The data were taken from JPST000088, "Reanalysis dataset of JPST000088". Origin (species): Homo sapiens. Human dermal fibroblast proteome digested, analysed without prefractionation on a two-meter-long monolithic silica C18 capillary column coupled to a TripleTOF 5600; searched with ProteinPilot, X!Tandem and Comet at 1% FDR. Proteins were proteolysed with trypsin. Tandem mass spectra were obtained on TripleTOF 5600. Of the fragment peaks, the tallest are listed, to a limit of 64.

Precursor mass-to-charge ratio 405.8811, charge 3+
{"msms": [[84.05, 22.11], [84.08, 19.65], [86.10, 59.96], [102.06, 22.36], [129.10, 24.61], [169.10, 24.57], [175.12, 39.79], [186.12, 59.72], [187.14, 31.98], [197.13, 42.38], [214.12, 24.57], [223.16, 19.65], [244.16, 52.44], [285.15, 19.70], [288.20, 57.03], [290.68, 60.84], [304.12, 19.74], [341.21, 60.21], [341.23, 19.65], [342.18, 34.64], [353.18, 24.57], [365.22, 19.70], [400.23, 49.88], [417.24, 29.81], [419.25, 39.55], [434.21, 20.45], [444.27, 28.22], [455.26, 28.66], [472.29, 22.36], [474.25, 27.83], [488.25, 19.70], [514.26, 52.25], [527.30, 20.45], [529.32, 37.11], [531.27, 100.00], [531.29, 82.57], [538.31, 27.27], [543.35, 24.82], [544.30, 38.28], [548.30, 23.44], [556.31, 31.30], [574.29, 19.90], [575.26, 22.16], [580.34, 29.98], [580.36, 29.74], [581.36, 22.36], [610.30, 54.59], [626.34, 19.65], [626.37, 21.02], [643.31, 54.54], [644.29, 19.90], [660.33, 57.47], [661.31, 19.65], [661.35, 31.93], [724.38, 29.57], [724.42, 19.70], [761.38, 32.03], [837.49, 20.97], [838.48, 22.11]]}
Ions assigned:
y1: 175.12
y2: 288.20
y3: 417.24
y4: 531.29
y5: 660.33
y6: 761.38
b2: 214.12
b3: 342.18
b4: 455.26
b5: 556.31
y3-17: 400.23
y4-17: 514.26
y5-17: 643.31
b5-18: 538.31
a2: 186.12
Imm-L/I: 86.10
Likeliest peptide: NVQLTENEIR
Assignment confidence: confident, 99%
Not ruled out: nothing close
Modifications: none
Formula: C50H86N16O19
Calculated mass: 1214.6255 Da
Matched intensity: 36%
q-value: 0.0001
Protein: Serine/threonine-protein phosphatase PP1-alpha catalytic subunit (PPP1CA, P62136)
Residues: 27-36